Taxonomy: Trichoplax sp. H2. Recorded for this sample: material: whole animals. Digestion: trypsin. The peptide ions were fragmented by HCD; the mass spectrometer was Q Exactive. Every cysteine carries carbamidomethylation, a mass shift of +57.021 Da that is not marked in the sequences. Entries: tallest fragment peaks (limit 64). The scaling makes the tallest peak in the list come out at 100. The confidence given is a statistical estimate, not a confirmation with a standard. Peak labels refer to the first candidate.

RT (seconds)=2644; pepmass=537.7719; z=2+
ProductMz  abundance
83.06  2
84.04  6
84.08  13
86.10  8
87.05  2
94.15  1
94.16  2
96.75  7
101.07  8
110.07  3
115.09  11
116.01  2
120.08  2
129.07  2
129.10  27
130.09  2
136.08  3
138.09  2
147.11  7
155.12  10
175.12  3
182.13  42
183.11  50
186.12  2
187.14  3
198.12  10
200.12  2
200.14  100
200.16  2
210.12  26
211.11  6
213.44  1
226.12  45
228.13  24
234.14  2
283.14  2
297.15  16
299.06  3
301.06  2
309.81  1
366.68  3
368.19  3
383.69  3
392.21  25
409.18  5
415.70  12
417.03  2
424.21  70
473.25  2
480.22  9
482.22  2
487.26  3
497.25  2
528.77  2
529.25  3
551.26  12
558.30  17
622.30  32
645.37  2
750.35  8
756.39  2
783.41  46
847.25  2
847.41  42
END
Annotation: 175.12: y(1) +R, 409.18: y(3) +SM(ox), 480.22: y(4) +A, 551.26: y(5) +A, 622.30: y(6) +A, 750.35: y(7) +Q, 847.41: y(8) +P, 424.21: y(8)^2+, 228.13: b(2) +QV, 487.26: y(5)-64, 558.30: y(6)-64, 366.68: y(7)-18^2+, 783.41: y(8)-64, 392.21: y(8)-64^2+, 415.70: y(8)-17^2+, 210.12: b(2)-18, 211.11: b(2)-17, 101.07: a(1), 200.14: a(2), 528.77: precursor-18^2+, 198.12: int. PQ-28, 226.12: int. PQ, 297.15: int. PQA, 368.19: int. PQAA, 84.04: immonium Q-17
Call: QVPQAAASM(ox)R
Assignment confidence: 99%
Close rivals: none in contention
Modified residues: oxidation on M9
Chemical formula: C43H75N15O15S
Mass error: +0.4 ppm
Share of listed intensity explained: 69%
Bond coverage: 7 of 9
Protein: D-3-phosphoglycerate dehydrogenase (TRIADDRAFT_37449, B3RTC6)
Measured neutral mass: 1073.529 Da
Order taken from the database: Q1-V2, S8-M9